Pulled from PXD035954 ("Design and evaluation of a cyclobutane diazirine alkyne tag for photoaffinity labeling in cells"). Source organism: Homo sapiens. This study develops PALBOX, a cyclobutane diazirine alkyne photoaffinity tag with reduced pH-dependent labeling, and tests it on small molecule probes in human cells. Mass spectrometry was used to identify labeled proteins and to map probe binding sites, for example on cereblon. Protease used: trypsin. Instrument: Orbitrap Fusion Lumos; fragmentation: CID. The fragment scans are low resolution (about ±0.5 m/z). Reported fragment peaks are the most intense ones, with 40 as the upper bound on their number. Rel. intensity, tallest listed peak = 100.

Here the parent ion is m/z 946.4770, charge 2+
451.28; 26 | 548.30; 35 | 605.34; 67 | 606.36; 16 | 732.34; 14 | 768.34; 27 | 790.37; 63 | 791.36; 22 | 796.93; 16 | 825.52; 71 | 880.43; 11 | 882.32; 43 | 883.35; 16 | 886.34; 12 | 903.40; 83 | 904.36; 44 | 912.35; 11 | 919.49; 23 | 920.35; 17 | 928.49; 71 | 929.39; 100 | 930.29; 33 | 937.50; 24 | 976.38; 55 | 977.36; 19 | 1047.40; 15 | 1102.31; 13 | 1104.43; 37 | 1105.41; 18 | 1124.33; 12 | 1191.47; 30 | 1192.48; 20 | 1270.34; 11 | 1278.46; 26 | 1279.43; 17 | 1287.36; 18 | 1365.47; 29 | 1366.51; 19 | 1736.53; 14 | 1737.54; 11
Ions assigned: 451.28 [y1] | 548.30 [y2] | 605.34 [y3] | 790.37 [y5] | 919.49 [y6] | 976.38 [y7] | 1047.40 [y8] | 1104.43 [y9] | 1191.47 [y10] | 1278.46 [y11] | 1365.47 [y12] | 768.34 [y14^2+] | 796.93 [y15^2+] | 825.52 [y16^2+] | 1102.31 [b13] | 1287.36 [b15] | 880.43 [y17-18^2+] | 1270.34 [b15-17] | 937.50 [p-18^2+] | 606.36 [y3 isotope] | 791.36 [y5 isotope] | 920.35 [y6 isotope] | 977.36 [y7 isotope] | 1105.41 [y9 isotope] | 1192.48 [y10 isotope] | 1279.43 [y11 isotope] | 1366.51 [y12 isotope]
Candidate: NQGGGLSSSGAGEGQGPK[+304.2071] [secure, 99%]
Modifications: a TMTpro tag on K18 | Error: +2.0 ppm | Source protein: Bifunctional glutamate/proline--tRNA ligase (EPRS1, P07814) | Protein positions: 992-1009 | Residues the ladder does not order: N1-Q2, G5-L6, G14-Q15